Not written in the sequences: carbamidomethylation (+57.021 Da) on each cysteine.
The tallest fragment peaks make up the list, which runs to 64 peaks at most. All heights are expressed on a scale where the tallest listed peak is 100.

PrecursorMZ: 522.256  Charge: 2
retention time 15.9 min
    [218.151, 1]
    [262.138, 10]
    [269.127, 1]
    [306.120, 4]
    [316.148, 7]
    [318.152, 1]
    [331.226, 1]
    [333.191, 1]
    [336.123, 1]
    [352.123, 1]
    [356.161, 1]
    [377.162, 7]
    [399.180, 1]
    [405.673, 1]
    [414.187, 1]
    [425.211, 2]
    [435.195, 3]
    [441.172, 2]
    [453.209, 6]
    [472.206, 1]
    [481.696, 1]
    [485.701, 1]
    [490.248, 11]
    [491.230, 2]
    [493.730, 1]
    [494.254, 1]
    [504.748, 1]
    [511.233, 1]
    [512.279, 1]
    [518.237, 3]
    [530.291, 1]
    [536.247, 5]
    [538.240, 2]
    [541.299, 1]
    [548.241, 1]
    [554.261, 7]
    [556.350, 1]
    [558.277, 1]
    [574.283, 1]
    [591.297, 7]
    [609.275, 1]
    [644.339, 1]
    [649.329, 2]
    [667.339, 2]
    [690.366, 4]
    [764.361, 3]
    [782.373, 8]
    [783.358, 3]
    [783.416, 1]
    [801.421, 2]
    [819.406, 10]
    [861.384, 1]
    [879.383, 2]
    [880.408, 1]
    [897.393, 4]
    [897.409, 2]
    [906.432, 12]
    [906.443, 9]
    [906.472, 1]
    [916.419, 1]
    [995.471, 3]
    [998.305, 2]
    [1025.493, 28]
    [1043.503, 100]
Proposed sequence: HSEVTLDDK
Certainty: 99%
Mods: none; Matched intensity: 67%; Backbone bonds with an ion: 8 of 8; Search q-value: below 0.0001; Organism: Caulobacter vibrioides; Observed mass: 1042.497 Da
Assignments: 1043.503 (p); 490.248 (y4); 262.138 (y2); 819.406 (y7); 906.443 (y8); 782.373 (b7); 316.148 (int. SEV); 377.162 (y3); 591.297 (y5); 554.261 (b5); 453.209 (b4); 536.247 (b5-H2O); 690.366 (y6); 897.393 (b8); 435.195 (b4-H2O); 764.361 (b7-H2O); 667.339 (b6); 649.329 (b6-H2O); 425.211 (a4); 879.383 (b8-H2O)

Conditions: The origin of the sample is Caulobacter vibrioides NA1000. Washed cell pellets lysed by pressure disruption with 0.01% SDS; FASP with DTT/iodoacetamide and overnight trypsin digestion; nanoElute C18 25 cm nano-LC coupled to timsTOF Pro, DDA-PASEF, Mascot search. Experimental condition: strain: NA1000; material: whole cells. The protease used was trypsin. The instrument in this experiment was timsTOF Pro.